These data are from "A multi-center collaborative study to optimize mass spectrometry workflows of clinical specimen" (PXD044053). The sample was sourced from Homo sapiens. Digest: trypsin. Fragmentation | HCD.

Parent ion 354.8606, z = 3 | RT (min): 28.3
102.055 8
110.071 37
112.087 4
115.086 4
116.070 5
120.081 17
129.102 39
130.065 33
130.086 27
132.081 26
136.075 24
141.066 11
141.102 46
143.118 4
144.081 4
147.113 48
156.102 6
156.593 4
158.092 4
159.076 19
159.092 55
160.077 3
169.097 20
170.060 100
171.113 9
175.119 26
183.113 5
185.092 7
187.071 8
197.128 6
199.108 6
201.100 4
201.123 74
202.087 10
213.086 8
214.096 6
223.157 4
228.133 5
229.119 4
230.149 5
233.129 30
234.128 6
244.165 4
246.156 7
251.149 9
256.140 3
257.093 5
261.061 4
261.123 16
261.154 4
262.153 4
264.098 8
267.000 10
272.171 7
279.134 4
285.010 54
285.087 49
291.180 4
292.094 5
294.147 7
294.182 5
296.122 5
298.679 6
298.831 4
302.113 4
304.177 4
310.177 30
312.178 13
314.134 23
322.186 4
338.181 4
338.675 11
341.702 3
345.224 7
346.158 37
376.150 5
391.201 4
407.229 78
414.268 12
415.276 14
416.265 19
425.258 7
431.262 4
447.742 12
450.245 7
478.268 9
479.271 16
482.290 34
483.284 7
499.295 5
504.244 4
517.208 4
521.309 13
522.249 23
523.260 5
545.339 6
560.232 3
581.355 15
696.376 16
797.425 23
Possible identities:
* PAPTDVGLHR (prob. 99%)
Formula: C46H75N15O14 | Theoretical neutral mass: 1061.5618 Da | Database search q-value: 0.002 | Precursor neutral mass: 1061.560 Da | Stretches of unproven order: P1-A2
Annotation: y1 (175.119); y2 (312.178); y2++ (156.593); y3 (425.258); y4 (482.290); y5 (581.355); y5++ (291.180); y6 (696.376); y7 (797.425); y8++ (447.742); y8+++ (298.831); b2 (169.097); y1-NH3 (158.092); y4-NH3++ (233.129); a2 (141.102); Imm-H (110.071); Imm-R-NH3 (112.087)